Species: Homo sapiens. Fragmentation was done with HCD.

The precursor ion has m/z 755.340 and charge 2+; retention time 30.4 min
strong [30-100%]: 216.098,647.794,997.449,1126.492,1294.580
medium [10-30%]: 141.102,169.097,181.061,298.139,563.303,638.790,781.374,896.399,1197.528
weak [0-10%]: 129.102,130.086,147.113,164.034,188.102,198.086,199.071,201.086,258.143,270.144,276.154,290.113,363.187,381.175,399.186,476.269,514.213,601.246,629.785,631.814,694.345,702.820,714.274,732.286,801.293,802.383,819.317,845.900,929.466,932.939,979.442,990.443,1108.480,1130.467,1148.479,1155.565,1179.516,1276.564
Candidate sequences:
#1 SQPAETDSMSLSEK, probability 0.99
Elemental formula: C60H100N16O27S; Theoretical neutral mass: 1508.6665 Da; Share of listed intensity explained: 90%; Protein's organism: Homo sapiens; Neutral mass: 1508.665 Da
Fragment annotation:
147.113	y1
276.154	y2
363.187	y3
476.269	y4
563.303	y5
694.345	y6
781.374	y7
896.399	y8
997.449	y9
1126.492	y10
1197.528	y11
1294.580	y12
647.794	y12++
216.098	b2
129.102	y1-H2O
130.086	y1-NH3
258.143	y2-H2O
979.442	y9-H2O
1108.480	y10-H2O
1179.516	y11-H2O
1276.564	y12-H2O
638.790	y12-H2O++
702.820	y13-H2O++
198.086	b2-H2O
199.071	b2-NH3
1130.467	b11-NH3
188.102	a2
141.102	internal-PA-CO
169.097	internal-PA
201.086	internal-AE
298.139	internal-PAE
399.186	internal-PAET
514.213	internal-PAETD
601.246	internal-PAETDS